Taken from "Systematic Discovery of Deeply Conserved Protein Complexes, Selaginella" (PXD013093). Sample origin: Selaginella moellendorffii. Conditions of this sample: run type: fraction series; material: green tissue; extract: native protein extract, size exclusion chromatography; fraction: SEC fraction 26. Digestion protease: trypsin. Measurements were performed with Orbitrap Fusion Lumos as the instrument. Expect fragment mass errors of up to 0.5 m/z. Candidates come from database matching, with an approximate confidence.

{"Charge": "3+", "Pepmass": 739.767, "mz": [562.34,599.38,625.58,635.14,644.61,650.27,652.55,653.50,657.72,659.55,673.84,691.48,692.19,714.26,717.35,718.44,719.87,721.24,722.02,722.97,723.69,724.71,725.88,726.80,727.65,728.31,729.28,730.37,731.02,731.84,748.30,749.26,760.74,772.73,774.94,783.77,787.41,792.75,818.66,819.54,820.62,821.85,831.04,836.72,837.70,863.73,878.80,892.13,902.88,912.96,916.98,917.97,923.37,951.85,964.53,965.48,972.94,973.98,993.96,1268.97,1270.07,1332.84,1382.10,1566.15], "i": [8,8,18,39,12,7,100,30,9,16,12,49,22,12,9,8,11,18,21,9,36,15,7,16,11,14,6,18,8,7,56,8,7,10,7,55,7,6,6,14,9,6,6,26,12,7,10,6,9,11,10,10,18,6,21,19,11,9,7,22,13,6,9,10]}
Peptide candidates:
1. LGEVLISEEVQALLAPAVLPR [0.90]
Modified residues: none
Monoisotopic mass: 2216.2780 Da
Organism: Selaginella moellendorffii
Fragment ions: 599.38 b11²⁺, 625.58 b6, 635.14 b12²⁺, 652.55 y6, 653.50 y6 isotope, 691.48 b13²⁺, 723.69 y7, 724.71 y7 isotope, 748.30 b14²⁺, 783.77 b15²⁺, 818.66 y8-H2O, 836.72 y8, 837.70 y8 isotope, 1268.97 b12, 1270.07 b12 isotope, 1566.15 b15